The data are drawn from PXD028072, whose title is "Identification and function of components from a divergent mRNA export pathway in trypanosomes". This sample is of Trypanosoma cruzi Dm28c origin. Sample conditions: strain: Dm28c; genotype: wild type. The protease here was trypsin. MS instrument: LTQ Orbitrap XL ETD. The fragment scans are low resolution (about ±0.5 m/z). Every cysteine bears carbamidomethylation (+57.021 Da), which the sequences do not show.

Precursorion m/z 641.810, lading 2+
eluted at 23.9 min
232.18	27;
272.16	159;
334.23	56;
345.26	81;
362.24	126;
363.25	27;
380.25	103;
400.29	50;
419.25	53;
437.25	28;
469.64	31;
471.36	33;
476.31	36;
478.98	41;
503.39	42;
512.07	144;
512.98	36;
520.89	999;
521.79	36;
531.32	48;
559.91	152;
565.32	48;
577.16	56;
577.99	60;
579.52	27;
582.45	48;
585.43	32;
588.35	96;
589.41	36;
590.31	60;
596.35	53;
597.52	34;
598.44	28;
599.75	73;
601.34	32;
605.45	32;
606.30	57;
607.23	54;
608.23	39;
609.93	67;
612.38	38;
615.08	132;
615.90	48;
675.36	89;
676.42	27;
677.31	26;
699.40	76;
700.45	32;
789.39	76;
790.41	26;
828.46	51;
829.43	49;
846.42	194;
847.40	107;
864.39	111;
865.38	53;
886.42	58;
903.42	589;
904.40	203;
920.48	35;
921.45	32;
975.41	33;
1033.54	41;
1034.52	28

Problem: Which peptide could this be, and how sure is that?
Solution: {"ELHGGNSGGEIGR": 0.99}

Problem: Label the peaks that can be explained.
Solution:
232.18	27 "y2";
272.16	159 "n/a";
334.23	56 "n/a";
345.26	81 "y3";
362.24	126 "b3-H2O";
363.25	27 "b3-H2O isotope";
380.25	103 "b3";
400.29	50 "n/a";
419.25	53 "b4-H2O";
437.25	28 "b4";
469.64	31 "n/a";
471.36	33 "n/a";
476.31	36 "b5-H2O";
478.98	41 "n/a";
503.39	42 "n/a";
512.07	144 "n/a";
512.98	36 "n/a";
520.89	999 "y11 2+";
521.79	36 "n/a";
531.32	48 "y5";
559.91	152 "n/a";
565.32	48 "n/a";
577.16	56 "n/a";
577.99	60 "n/a";
579.52	27 "n/a";
582.45	48 "n/a";
585.43	32 "n/a";
588.35	96 "y6";
589.41	36 "y6 isotope";
590.31	60 "b6-H2O";
596.35	53 "n/a";
597.52	34 "n/a";
598.44	28 "n/a";
599.75	73 "n/a";
601.34	32 "n/a";
605.45	32 "n/a";
606.30	57 "n/a";
607.23	54 "n/a";
608.23	39 "n/a";
609.93	67 "n/a";
612.38	38 "n/a";
615.08	132 "n/a";
615.90	48 "n/a";
675.36	89 "y7";
676.42	27 "y7 isotope";
677.31	26 "n/a";
699.40	76 "n/a";
700.45	32 "n/a";
789.39	76 "y8";
790.41	26 "y8 isotope";
828.46	51 "y9-H2O";
829.43	49 "n/a";
846.42	194 "y9";
847.40	107 "y9 isotope";
864.39	111 "n/a";
865.38	53 "n/a";
886.42	58 "y10-NH3";
903.42	589 "y10";
904.40	203 "y10 isotope";
920.48	35 "b10-H2O";
921.45	32 "n/a";
975.41	33 "n/a";
1033.54	41 "b11-H2O";
1034.52	28 "n/a"

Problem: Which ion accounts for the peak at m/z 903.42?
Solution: The signal at m/z 903.42 is annotated y10: the last 10 residues (GGNSGGEIGR), charge 1+.

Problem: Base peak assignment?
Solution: The m/z 520.89 peak is y11 2+, meaning the last 11 residues (HGGNSGGEIGR), charge 2+.